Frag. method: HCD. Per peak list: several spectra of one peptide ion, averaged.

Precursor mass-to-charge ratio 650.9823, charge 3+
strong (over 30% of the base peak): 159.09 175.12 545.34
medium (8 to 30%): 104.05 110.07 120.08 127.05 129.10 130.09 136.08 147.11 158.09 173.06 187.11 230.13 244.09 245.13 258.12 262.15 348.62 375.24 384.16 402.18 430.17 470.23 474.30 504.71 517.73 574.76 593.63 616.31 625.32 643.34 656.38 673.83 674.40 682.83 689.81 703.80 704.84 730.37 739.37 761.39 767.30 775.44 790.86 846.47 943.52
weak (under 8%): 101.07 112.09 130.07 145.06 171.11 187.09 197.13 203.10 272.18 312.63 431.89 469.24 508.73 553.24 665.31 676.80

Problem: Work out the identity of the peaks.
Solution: 175.12: y1; 262.15: y2; 375.24: y3; 474.30: y4; 545.34: y5; 775.44: y7; 846.47: y8; 943.52: y9; 704.84: y13^2; 761.39: y14^2; 593.63: y16^3; 173.06: b2; 244.09: b3; 430.17: b4; 158.09: y1-NH3; 245.13: y2-NH3; 656.38: y6-H2O; 145.06: a2; 402.18: a4; 171.11: internal AV; 230.13: internal AW-CO; 258.12: internal AW; 470.23: internal PATEA; 112.09: imm. R-NH3; 159.09: imm. W

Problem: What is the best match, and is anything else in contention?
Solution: GDAWIDVVNPATEAVISR plus a potassium ion in place of a proton (+37.956 Da), site not determined
Confidence: very strong, 99%
Also possible: none found